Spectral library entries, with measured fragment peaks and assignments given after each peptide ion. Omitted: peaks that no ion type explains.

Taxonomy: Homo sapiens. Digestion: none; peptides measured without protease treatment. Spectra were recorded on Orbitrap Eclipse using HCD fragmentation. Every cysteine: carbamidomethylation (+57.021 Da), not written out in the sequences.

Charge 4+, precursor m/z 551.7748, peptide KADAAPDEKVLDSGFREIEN
- 120.080 <25.8> (Imm-F)
- 133.060 <100.0> (y1)
- 149.080 <15.9> (b3-H2O^2)
- 240.134 <12.9> (internal-AAP)
- 244.093 <22.1> (y2-H2O)
- 315.166 <16.5> (b3)
- 386.206 <17.4> (b4)
- 457.241 <47.6> (b5)
- 470.226 <15.1> (internal-PDEK)
- 504.258 <13.6> (b10-H2O^2)
- 513.272 <27.7> (b10^2)
- 610.637 <38.9> (b17^3)
- 627.322 <26.3> (b12^2)
- 648.335 <36.4> (b18^3)
- 660.334 <29.9> (y5)
- 669.325 <39.4> (b7)
- 690.361 <15.5> (b14-H2O^2)
- 691.354 <84.3> (b19^3)
- 798.372 <36.5> (b8)
- 915.470 <18.5> (b17^2)
- 926.467 <17.4> (b9)
- 934.429 <35.1> (y8-NH3)
Conf.: 99%